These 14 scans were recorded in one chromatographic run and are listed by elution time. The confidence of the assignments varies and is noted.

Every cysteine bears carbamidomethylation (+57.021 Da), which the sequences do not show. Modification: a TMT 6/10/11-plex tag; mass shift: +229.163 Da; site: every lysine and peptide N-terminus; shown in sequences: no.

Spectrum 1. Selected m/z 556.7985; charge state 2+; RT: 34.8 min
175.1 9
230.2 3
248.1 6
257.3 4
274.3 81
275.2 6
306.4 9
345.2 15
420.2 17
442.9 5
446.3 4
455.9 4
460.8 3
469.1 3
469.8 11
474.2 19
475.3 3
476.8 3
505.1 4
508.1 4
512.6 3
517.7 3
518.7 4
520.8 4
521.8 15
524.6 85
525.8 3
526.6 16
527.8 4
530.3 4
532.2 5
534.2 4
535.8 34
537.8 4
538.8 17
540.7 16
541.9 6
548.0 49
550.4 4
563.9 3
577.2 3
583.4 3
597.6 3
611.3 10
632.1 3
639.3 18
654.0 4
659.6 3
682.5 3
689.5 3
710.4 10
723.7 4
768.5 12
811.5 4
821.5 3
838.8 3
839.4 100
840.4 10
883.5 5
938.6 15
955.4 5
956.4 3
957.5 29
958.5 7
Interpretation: DEHVEVR
Certainty: 0.70
Marked peaks: y1 at 175.1, y2-17 at 257.3, y2 at 274.3, b1 at 345.2, b5^2+ at 420.2, a2 at 446.3, b6^2+ at 469.8, b2 at 474.2, b2 isotope at 475.3, precursor-18^2+ at 548.0, a3 at 583.4, b3 at 611.3, y5 at 639.3, b4 at 710.4, y6 at 768.5, b5-18 at 821.5, b5 at 839.4, b5 isotope at 840.4, b6 at 938.6

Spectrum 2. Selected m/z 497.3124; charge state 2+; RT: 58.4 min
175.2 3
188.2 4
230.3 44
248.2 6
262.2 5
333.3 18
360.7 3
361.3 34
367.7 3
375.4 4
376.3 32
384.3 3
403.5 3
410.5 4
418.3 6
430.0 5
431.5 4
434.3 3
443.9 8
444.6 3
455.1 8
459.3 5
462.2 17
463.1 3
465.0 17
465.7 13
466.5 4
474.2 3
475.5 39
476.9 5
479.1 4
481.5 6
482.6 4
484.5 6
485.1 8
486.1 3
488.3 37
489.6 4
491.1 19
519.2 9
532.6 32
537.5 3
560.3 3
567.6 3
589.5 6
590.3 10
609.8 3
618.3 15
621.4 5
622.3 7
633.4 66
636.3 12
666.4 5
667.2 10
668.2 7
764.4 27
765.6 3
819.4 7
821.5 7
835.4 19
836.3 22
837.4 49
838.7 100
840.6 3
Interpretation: none found

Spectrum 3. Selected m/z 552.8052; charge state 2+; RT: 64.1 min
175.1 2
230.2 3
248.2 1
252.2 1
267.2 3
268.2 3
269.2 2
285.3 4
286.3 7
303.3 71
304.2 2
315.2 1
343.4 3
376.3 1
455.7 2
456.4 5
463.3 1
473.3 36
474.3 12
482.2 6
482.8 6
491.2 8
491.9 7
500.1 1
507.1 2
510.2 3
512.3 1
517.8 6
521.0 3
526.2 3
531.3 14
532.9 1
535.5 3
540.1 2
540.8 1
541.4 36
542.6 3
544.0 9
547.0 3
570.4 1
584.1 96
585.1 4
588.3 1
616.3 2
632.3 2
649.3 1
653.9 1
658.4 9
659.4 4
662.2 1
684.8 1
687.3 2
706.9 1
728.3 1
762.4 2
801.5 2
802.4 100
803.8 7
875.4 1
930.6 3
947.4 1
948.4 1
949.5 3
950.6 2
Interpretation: LLCADQR
Certainty: 0.80
Marked peaks: y2-18 at 285.3, y2-17 at 286.3, y2 at 303.3, b1 at 343.4, b2 at 456.4, precursor-18^2+ at 544.0, b3 at 616.3, b4 at 687.3, y6 at 762.4, b5 at 802.4, b6 at 930.6

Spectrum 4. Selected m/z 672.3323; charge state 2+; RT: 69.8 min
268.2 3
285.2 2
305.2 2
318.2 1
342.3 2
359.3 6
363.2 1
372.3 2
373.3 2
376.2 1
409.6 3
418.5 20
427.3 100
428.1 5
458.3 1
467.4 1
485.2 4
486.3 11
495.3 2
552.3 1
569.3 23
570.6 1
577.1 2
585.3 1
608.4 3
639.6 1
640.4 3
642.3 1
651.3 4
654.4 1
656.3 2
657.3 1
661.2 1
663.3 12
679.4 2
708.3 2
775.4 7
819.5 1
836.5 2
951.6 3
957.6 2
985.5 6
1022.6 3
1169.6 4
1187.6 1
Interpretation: none found

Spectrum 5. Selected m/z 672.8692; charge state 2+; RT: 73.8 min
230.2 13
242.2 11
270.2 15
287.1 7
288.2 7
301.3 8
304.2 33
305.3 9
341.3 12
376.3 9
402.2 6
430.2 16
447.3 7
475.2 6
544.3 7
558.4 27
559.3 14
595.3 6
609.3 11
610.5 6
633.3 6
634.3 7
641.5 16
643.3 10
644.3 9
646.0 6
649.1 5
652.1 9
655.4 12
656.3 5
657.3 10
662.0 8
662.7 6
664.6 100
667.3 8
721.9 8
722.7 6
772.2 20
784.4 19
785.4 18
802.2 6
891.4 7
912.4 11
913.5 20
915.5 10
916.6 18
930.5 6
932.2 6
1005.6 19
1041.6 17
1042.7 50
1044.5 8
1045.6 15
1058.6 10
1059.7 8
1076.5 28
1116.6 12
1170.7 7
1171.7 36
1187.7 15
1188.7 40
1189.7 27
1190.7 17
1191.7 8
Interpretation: AEQLLQEER
Certainty: 0.90
PTMs: only the fixed ones
Precursor error: -0.7 ppm
Share of listed intensity explained: 20%
Marked peaks: y2-17 at 287.1, b1 at 301.3, y2 at 304.2, a2 at 402.2, b2 at 430.2, y4-17 at 544.3, b3 at 558.4, y5-17 at 657.3, b5 at 784.4, b6 at 912.4, y7 at 915.5, b7 at 1041.6, y8 at 1044.5, b8 at 1170.7

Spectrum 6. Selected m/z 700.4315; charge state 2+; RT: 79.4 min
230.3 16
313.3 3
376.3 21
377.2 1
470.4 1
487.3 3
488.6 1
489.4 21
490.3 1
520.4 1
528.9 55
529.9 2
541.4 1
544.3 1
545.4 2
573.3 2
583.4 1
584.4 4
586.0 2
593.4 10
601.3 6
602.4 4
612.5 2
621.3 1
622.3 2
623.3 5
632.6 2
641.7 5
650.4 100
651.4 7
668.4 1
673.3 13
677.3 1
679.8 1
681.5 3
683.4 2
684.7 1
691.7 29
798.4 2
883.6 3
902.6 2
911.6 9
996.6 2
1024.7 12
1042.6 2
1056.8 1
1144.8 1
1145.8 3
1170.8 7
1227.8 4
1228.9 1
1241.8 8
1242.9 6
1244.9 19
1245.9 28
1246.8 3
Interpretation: unknown

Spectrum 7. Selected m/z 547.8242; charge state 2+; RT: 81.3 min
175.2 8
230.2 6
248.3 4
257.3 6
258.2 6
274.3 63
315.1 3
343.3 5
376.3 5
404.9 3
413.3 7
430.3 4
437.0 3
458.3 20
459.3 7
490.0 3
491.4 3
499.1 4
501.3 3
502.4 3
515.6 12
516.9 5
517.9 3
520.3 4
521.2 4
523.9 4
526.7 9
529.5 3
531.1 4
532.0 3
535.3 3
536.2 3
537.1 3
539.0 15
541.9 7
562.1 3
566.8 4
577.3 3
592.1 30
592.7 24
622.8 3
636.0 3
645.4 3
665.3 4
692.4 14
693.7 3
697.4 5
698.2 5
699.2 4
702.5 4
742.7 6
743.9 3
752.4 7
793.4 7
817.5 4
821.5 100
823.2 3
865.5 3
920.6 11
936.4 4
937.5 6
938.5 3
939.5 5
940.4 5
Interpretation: LSYVEVR
Certainty: 0.75
Marked peaks: y1 at 175.2, y2 at 274.3, b1 at 343.3, b2 at 430.3, precursor-18^2+ at 539.0, b4 at 692.4, y6 at 752.4, b5 at 821.5, b6 at 920.6

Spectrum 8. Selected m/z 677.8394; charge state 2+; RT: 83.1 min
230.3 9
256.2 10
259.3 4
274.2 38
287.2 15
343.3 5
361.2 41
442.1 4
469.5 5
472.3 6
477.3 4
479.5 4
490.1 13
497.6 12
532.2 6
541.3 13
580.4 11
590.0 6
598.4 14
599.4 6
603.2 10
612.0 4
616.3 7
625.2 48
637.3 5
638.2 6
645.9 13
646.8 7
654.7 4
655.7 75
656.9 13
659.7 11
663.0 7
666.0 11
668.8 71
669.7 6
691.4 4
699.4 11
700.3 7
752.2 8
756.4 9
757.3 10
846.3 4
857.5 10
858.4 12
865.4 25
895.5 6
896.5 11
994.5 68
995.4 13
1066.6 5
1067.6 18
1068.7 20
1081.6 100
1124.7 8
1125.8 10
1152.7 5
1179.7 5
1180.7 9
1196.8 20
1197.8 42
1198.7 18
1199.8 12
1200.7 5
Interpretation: NSYSALESPAS
Certainty: 0.65
Marked peaks: y3-18 at 256.2, y3 at 274.2, y4-18 at 343.3, y4 at 361.2, y5-18 at 472.3, y5 at 490.1, y6 at 603.2, precursor-18^2+ at 668.8, b5 at 752.2, b6 at 865.4, b7 at 994.5, b7 isotope at 995.4, b8 at 1081.6

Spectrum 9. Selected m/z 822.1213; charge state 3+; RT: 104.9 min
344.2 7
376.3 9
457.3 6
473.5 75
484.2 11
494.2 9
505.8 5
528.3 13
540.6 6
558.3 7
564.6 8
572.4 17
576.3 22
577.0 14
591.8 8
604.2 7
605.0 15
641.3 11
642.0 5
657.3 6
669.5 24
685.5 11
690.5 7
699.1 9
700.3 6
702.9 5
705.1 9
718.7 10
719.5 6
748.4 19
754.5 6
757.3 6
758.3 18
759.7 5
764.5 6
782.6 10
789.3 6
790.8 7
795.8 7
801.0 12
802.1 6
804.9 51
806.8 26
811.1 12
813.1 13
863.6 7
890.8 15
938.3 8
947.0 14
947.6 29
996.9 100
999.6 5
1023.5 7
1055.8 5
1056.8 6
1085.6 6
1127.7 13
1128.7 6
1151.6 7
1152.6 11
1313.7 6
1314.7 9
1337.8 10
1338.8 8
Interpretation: FQGHPAVLEEPESELVPK
Certainty: 0.98
PTMs: only the fixed ones
Precursor error: +0.2 ppm
Share of listed intensity explained: 42%
Marked peaks: y1 at 376.3, y2 at 473.5, b7^2+ at 484.2, b8^2+ at 540.6, y8^2+ at 564.6, y3 at 572.4, b9^2+ at 605.0, b10^2+ at 669.5, y4 at 685.5, b12^2+ at 782.6, b14^2+ at 890.8, b15^2+ at 947.0, b16^2+ at 996.9, y8 at 1127.7, y8 isotope at 1128.7, b10 at 1337.8, b10 isotope at 1338.8

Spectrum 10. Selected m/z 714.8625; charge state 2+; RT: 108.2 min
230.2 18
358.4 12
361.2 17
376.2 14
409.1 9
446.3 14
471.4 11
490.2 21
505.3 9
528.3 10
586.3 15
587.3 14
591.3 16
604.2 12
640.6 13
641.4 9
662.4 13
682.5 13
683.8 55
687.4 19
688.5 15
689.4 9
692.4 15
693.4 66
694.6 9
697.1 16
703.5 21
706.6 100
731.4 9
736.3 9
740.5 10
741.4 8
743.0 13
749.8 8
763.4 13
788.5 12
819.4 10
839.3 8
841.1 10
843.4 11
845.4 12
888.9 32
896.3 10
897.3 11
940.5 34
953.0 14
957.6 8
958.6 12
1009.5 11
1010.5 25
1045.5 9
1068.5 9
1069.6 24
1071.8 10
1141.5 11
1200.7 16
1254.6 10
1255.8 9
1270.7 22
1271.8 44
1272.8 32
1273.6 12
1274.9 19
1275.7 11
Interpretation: METFTGLMNR
Certainty: 0.90
PTMs: only the fixed ones
Precursor error: +0.0 ppm
Share of listed intensity explained: 9%
Marked peaks: b1 at 361.2, b2 at 490.2, b3 at 591.3, b5 at 839.3, b6 at 896.3, b7 at 1009.5, y9 at 1068.5, b9 at 1254.6

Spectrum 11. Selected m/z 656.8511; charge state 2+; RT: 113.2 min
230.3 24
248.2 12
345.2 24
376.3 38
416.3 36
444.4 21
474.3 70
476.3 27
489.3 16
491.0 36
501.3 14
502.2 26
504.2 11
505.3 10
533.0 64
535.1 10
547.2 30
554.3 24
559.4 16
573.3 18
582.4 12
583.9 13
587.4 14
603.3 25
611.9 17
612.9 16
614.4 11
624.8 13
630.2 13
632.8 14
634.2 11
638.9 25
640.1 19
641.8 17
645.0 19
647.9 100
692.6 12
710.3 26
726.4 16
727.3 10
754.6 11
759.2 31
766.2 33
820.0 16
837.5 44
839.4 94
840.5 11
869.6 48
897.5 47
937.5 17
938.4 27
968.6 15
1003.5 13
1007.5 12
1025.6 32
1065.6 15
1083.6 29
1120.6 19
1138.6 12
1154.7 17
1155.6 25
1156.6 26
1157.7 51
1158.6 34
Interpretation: WMYEVSLR
Certainty: 0.98
PTMs: only the fixed ones
Precursor error: +2.1 ppm
Share of listed intensity explained: 36%
Marked peaks: b1 at 416.3, y4 at 474.3, b2 at 547.2, y5 at 603.3, precursor-18^2+ at 647.9, b3 at 710.3, y6 at 766.2, b4 at 839.4, b4 isotope at 840.5, y7 at 897.5, b5 at 938.4, b6-18 at 1007.5, b6 at 1025.6, b7-18 at 1120.6, b7 at 1138.6

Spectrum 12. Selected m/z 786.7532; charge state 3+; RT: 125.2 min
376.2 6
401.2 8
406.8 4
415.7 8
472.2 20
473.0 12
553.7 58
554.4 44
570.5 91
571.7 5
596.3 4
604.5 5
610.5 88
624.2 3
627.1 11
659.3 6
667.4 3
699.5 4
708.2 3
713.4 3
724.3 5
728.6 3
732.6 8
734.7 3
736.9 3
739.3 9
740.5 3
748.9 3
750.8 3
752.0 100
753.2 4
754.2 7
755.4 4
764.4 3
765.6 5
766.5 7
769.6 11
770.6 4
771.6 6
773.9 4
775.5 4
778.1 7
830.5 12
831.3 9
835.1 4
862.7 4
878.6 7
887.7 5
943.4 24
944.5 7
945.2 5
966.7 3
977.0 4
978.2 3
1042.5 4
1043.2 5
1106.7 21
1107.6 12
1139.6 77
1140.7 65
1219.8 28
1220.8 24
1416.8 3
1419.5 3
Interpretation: LEGTTVLYIPPENVSDPER
Certainty: 0.90
PTMs: only the fixed ones
Precursor error: +2.6 ppm
Share of listed intensity explained: 51%
Marked peaks: y3 at 401.2, b2 or b7^2+ at 472.2, y10^2+ at 570.5, b9^2+ at 610.5, y11^2+ at 627.1, b5-18 at 713.4, b6 at 830.5, b14^2+ at 878.6, y9 at 1042.5, b8 at 1106.7, b8 isotope at 1107.6, y10 at 1139.6, y10 isotope at 1140.7, b9 at 1219.8, b9 isotope at 1220.8

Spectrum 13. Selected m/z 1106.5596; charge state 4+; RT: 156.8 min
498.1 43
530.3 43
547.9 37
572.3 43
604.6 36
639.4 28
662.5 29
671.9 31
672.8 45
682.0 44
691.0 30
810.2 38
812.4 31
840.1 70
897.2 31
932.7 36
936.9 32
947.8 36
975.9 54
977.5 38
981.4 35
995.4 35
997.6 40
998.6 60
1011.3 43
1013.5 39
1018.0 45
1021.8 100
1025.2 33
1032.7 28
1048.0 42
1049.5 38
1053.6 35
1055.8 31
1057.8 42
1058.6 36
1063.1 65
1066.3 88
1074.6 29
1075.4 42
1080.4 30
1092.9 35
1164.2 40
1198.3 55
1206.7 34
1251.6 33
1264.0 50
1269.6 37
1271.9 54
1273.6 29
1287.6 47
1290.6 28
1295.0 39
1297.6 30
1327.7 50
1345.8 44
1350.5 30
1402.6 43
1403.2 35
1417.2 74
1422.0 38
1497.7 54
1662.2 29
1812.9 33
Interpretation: no peptide assigned

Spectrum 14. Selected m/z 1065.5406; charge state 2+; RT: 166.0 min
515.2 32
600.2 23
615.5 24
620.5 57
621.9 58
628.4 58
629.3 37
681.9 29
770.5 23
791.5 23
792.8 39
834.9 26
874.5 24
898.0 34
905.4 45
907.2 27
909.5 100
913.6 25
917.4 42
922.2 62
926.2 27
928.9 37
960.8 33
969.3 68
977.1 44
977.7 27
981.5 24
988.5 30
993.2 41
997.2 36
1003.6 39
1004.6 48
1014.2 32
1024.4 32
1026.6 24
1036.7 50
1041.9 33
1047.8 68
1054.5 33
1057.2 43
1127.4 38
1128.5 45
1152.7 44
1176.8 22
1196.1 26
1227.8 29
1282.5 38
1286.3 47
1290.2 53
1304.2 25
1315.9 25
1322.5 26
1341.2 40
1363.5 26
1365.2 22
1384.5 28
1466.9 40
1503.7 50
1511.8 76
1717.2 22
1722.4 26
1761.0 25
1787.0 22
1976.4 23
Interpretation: DLGLYLVNMFDTGEASR
Certainty: 0.60
Marked peaks: b3 at 515.2, a4 at 600.2, y6 at 620.5, b4 at 628.4, b5 at 791.5, b7 at 1003.6, y10 at 1127.4, y12-17 at 1322.5

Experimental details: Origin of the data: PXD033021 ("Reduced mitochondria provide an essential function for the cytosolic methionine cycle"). Organism(s): Paratrimastix pyriformis. Enzymatic digestion was performed using trypsin. Fragmentation: CID; instrument: Orbitrap Fusion. Fragment m/z values are accurate only to about 0.5.